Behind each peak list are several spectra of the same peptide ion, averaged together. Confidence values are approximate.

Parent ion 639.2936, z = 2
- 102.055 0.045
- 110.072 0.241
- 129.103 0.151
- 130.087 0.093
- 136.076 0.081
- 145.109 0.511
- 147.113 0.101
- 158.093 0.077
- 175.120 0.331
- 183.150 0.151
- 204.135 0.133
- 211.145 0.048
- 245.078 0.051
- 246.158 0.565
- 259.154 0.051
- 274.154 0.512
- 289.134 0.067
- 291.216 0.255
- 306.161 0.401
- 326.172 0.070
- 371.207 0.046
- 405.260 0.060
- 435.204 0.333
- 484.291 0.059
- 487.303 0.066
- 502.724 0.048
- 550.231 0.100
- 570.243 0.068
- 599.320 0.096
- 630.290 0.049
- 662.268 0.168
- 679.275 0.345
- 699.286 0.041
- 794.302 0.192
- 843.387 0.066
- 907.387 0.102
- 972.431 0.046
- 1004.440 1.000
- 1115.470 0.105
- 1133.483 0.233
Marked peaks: 175.120 y1 | 306.161 y2 | 435.204 y3 | 550.231 y4 | 679.275 y5 | 794.302 y6 | 907.387 y7 | 1004.440 y8 | 502.724 y8^2 | 274.154 b1 | 371.207 b2 | 484.291 b3 | 599.320 b4 | 843.387 b6 | 972.431 b7 | 158.093 y1-NH3 | 289.134 y2-NH3 | 246.158 a1 | 630.290 precursor-H2O^2 | 183.150 internal PI-CO | 211.145 internal PI | 245.078 internal DE | 326.172 internal PID | 570.243 internal PIDED | 699.286 internal PIDEDE | 102.055 imm(E) | 145.109 intact tag
Proposed sequence: [iTRAQ4plex]-EPIDEDEMR
Confidence: 0.99
PTMs: an iTRAQ 4-plex tag on the N-terminus; Formula: C49[13C]3H84N13[15N]O21S; Calculated monoisotopic mass: 1276.5727 Da; Matched intensity: 76%; Residues the ladder does not order: none

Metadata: Taxonomy: Plasmodium falciparum. The spectra were recorded with HCD fragmentation.